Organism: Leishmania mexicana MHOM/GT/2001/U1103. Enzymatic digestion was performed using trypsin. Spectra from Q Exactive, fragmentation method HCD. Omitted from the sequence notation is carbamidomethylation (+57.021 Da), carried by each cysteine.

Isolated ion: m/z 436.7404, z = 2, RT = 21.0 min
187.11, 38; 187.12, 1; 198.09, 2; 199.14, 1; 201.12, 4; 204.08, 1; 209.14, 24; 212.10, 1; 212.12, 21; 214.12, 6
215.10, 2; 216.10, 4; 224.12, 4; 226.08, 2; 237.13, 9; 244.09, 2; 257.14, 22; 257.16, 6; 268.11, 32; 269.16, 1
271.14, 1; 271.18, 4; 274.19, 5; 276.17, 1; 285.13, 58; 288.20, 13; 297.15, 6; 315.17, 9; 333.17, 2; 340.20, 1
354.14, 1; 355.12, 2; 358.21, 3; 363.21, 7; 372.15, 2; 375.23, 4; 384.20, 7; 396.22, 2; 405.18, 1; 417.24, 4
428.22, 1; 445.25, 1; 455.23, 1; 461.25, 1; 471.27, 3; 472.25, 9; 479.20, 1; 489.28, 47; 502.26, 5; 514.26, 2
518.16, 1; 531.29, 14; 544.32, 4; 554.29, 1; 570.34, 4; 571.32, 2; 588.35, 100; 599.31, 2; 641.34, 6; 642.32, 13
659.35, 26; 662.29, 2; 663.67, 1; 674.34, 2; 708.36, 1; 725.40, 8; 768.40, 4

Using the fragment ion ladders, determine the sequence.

The precursor ion (m/z 436.7404, charge 2+) has a neutral mass of 871.466 Da.

The y series goes from the C-terminus, and its starting value is water plus a proton (19.018):
y2 274.19: +255.17 = perhaps R + V (order unknown)
y3 375.23: +101.04 = T
y4 489.28: +114.05 = N
y5 588.35: +99.07 = V
y6 725.40: +137.05 = H
The gap from the last y ion to the whole peptide (MH+) is 147.07, which corresponds to F

b ladder from the N-terminus, baseline proton = 1.007:
b2 285.13: +284.12 = perhaps F + H (order unknown)
b3 384.20: +99.07 = V

Result: FHVNT<gap 255.17>, incomplete where a mass is shown.

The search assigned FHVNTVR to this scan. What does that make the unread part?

The gap of 255.17 is VR, calculated 255.170.
The whole peptide comes to 871.466 Da, against 871.466 measured.

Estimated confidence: 0.99
Fragment annotation: {"y5": 588.35, "b2": 285.13, "y4": 489.28, "internal HV-CO": 209.14, "a2": 257.14, "internal HV": 237.13, "y4-NH3": 472.25, "internal VNT": 315.17, "y6": 725.40, "b3": 384.20, "y6++": 363.21, "internal VNT-H2O": 297.15, "internal VN": 214.12, "y2-NH3": 257.16, "y2": 274.19, "y3": 375.23, "y5-H2O": 570.34, "internal TV": 201.12, "internal NT": 216.10, "y3-NH3": 358.21, "y4-H2O": 471.27, "y5-NH3": 571.32, "internal NT-H2O": 198.09, "precursor-NH3++": 428.22}